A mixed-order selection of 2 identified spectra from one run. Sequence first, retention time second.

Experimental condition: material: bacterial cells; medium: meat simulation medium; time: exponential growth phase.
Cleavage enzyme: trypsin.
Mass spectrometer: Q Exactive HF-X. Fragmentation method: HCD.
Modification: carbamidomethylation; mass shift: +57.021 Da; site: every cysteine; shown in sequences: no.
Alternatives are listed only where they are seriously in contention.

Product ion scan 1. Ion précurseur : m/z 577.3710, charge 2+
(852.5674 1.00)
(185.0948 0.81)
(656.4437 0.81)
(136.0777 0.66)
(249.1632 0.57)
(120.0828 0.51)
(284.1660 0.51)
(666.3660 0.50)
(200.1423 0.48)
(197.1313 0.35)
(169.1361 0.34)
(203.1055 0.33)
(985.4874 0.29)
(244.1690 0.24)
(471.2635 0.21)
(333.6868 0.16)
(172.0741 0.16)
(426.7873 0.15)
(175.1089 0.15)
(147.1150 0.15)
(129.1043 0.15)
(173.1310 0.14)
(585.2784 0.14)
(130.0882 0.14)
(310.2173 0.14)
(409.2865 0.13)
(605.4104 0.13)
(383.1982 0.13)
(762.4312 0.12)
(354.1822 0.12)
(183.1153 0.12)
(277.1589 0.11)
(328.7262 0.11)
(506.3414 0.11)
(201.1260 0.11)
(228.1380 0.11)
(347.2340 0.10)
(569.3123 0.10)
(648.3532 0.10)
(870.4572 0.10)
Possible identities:
1) TTVPVPVIVTK | high
Interpreted peaks: 129.1043 = y1-H2O, 130.0882 = y1-NH3, 147.1150 = y1, 175.1089 = a2, 185.0948 = b2-H2O, 203.1055 = b2, 284.1660 = b3-H2O, 310.2173 = internal-PVI, 328.7262 = y6 2+, 347.2340 = y3, 409.2865 = internal-VPVI, 426.7873 = y8 2+, 506.3414 = internal-PVPVI, 605.4104 = internal-PVPVIV, 656.4437 = y6, 852.5674 = y8
Recorded at 49.1 min

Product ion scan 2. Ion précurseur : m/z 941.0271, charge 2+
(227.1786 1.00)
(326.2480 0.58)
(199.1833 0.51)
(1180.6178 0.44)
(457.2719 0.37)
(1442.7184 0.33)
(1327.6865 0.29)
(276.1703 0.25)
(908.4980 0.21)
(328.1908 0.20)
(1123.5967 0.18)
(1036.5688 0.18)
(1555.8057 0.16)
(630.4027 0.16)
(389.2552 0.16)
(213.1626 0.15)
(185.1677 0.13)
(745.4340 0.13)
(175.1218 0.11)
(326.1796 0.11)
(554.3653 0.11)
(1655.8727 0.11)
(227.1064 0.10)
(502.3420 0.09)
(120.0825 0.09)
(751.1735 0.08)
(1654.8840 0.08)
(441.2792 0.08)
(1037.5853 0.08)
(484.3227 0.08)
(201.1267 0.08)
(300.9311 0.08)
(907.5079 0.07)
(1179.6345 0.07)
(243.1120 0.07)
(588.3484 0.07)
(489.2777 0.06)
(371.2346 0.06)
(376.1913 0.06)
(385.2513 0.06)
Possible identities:
1) IIVLDFGSQYN(+0.98)QLITR | high
Interpreted peaks: 120.0825 = immonium F, 175.1218 = y1, 185.1677 = internal-IV-CO, 199.1833 = a2, 213.1626 = internal-IV, 227.1786 = b2, 276.1703 = y2, 326.2480 = b3, 328.1908 = internal-VLD, 376.1913 = internal-LDF, 389.2552 = y3, 441.2792 = internal-IVLD, 502.3420 = y4, 554.3653 = b5, 630.4027 = y5, 745.4340 = y6, 908.4980 = y7, 1036.5688 = y8, 1123.5967 = y9, 1180.6178 = y10, 1327.6865 = y11, 1442.7184 = y12, 1555.8057 = y13, 1654.8840 = y14
Recorded at 61.6 min